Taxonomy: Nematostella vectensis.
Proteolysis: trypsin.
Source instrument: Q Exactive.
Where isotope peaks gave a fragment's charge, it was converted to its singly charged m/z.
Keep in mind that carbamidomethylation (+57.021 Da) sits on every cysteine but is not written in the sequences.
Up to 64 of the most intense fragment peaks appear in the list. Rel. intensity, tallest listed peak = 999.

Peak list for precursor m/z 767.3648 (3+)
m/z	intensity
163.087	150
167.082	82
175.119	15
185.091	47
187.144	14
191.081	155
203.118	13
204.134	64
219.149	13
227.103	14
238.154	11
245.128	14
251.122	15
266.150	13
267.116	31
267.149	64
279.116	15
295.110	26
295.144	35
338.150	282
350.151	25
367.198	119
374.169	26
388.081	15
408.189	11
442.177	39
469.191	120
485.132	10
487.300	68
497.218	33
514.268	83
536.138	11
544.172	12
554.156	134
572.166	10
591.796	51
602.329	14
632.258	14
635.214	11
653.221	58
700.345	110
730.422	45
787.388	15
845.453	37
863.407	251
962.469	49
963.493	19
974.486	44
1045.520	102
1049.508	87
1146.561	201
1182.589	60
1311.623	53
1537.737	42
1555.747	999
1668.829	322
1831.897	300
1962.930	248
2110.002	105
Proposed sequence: (+43.01)-FFMYLPFEHAEDKDLQAR (0.90)
Formula: C106H150N26O30S
Share of listed intensity explained: 69%
Cleavages seen: 14 of 17
Precursor neutral mass: 2299.073 Da
Residues the ladder does not order: P6-F7, L15-A17
Peak labels:
175.119  y1
487.300  y4
602.329  y5
730.422  y6
845.453  y7
974.486  y8
1045.520  y9
1182.589  y10
591.796  y10^2+
1311.623  y11
1555.747  y13
1668.829  y14
1831.897  y15
1962.930  y16
2110.002  y17
191.081  b1
338.150  b2
469.191  b3
632.258  b4
514.268  y9-H2O^2+
1537.737  y13-H2O
163.087  a1
245.128  internal PF
251.122  internal FM-CO
267.116  internal MY-CO
279.116  internal FM
295.110  internal MY
374.169  internal PFE
442.177  internal FMY